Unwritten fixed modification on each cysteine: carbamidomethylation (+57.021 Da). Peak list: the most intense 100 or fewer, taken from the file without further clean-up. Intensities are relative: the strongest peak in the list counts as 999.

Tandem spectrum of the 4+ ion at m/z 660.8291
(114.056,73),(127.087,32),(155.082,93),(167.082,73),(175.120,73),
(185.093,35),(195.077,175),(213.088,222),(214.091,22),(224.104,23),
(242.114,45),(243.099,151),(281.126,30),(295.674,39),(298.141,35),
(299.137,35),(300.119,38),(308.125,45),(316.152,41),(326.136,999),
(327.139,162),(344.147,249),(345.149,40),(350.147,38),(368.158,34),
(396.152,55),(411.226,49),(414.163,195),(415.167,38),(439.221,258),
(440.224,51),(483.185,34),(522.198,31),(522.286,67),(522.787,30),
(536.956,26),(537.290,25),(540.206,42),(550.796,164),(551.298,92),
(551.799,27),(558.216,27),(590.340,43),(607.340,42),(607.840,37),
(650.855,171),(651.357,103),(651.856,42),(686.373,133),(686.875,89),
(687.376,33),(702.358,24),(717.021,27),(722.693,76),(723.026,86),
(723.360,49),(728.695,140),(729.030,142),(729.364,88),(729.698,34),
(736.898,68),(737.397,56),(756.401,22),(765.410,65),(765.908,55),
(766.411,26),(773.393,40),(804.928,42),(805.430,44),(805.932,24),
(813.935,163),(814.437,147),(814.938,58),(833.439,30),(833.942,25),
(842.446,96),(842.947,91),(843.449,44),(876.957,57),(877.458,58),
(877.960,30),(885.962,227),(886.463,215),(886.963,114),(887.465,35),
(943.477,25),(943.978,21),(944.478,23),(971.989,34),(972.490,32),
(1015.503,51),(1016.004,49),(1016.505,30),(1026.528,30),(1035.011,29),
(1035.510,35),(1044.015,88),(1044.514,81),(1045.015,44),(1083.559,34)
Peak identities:
175.120 → y1 +R
590.340 → y5
295.674 → y5^2
522.286 → y10^2
550.796 → y11^2 +G
607.340 → y12^2 +L
650.855 → y13^2 +S
686.373 → y14^2 +A
736.898 → y15^2 +T
765.410 → y16^2 +G
813.935 → y17^2 +P
842.446 → y18^2 +G
885.962 → y19^2 +S
943.477 → y20^2 +D
971.989 → y21^2 +G
1015.503 → y22^2 +S
1044.015 → y23^2 +G
728.695 → y24^3 +P
114.056 → b1 +(+42.01)-A
243.099 → b2 +E
344.147 → b3 +T
702.358 → y6-NH3
773.393 → y7-NH3
1026.528 → y10-NH3
1083.559 → y11-NH3
756.401 → y16-H2O^2
804.928 → y17-H2O^2
833.439 → y18-H2O^2
876.957 → y19-H2O^2
1035.011 → y23-H2O^2
326.136 → b3-H2O
439.221 → b4-H2O
316.152 → a3
127.087 → internal PG-CO
155.082 → internal PG
224.104 → internal PGS-H2O
242.114 → internal PGS
299.137 → internal PGSG
414.163 → internal PGSGD
327.139 → b3-H2O+i
345.149 → b3+i
415.167 → internal PGSGD+i
440.224 → b4-H2O+i
522.787 → y10^2+i
551.298 → y11^2+i
551.799 → y11^2+2i
607.840 → y12^2+i
651.357 → y13^2+i
651.856 → y13^2+2i
686.875 → y14^2+i
687.376 → y14^2+2i
729.030 → y24^3+i
729.364 → y24^3+2i
729.698 → y24^3+3i
737.397 → y15^2+i
765.908 → y16^2+i
766.411 → y16^2+2i
805.430 → y17-H2O^2+i
805.932 → y17-H2O^2+2i
814.437 → y17^2+i
814.938 → y17^2+2i
833.942 → y18-H2O^2+i
842.947 → y18^2+i
843.449 → y18^2+2i
877.458 → y19-H2O^2+i
877.960 → y19-H2O^2+2i
886.463 → y19^2+i
886.963 → y19^2+2i
887.465 → y19^2+3i
943.978 → y20^2+i
944.478 → y20^2+2i
972.490 → y21^2+i
1016.004 → y22^2+i
1016.505 → y22^2+2i
1035.510 → y23-H2O^2+i
1044.514 → y23^2+i
1045.015 → y23^2+2i
Call: (+42.01)-AETLPGSGDSGPGTASLGPGVAETGTRR
Confidence: 0.99
Chemical formula: C108H178N34O43
Explained intensity: 84%
Backbone bonds with an ion: 20 of 27
Precursor neutral mass: 2639.287 Da
Order not fixed by the main ion series: P19-E23, T24-R27

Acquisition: Source organism: Homo sapiens. Proteins were digested with trypsin. The technique used to fragment the peptides was HCD.